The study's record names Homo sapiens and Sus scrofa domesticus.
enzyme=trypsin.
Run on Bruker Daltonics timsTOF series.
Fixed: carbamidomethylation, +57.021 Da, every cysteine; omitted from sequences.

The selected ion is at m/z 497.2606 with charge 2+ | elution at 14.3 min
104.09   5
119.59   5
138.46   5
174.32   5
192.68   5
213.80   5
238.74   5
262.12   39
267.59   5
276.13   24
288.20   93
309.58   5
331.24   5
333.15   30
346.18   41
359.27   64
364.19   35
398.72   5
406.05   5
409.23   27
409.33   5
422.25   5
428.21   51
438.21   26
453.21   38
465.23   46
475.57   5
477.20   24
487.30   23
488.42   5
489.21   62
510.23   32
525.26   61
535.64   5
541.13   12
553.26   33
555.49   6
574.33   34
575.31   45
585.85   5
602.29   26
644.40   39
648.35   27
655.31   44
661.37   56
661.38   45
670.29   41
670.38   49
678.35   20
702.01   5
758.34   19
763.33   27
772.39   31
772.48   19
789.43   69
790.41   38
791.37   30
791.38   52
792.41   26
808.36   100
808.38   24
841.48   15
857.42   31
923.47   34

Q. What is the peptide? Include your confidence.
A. GFQSSQALR - 99%

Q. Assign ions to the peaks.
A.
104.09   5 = ?
119.59   5 = ?
138.46   5 = ?
174.32   5 = ?
192.68   5 = ?
213.80   5 = ?
238.74   5 = ?
262.12   39 = ?
267.59   5 = ?
276.13   24 = ?
288.20   93 = y(2)+
309.58   5 = ?
331.24   5 = ?
333.15   30 = b(3)+
346.18   41 = ?
359.27   64 = ?
364.19   35 = ?
398.72   5 = ?
406.05   5 = ?
409.23   27 = ?
409.33   5 = ?
422.25   5 = ?
428.21   51 = ?
438.21   26 = ?
453.21   38 = ?
465.23   46 = ?
475.57   5 = ?
477.20   24 = ?
487.30   23 = y(4)+
488.42   5 = ?
489.21   62 = b(5)-H2O+
510.23   32 = ?
525.26   61 = ?
535.64   5 = ?
541.13   12 = ?
553.26   33 = ?
555.49   6 = ?
574.33   34 = y(5)+
575.31   45 = ?
585.85   5 = ?
602.29   26 = ?
644.40   39 = ?
648.35   27 = ?
655.31   44 = ?
661.37   56 = y(6)+
661.38   45 = ?
670.29   41 = ?
670.38   49 = ?
678.35   20 = ?
702.01   5 = ?
758.34   19 = ?
763.33   27 = ?
772.39   31 = y(7)-NH3+
772.48   19 = ?
789.43   69 = y(7)+
790.41   38 = ?
791.37   30 = ?
791.38   52 = ?
792.41   26 = ?
808.36   100 = ?
808.38   24 = ?
841.48   15 = ?
857.42   31 = ?
923.47   34 = ?

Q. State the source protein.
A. Dual oxidase 2 (DUOX2, Q9NRD8, Homo sapiens), residues 360 to 368.

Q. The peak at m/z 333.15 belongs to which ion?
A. Identity of m/z 333.15: b(3)+ - the first 3 residues (GFQ), charge 1+.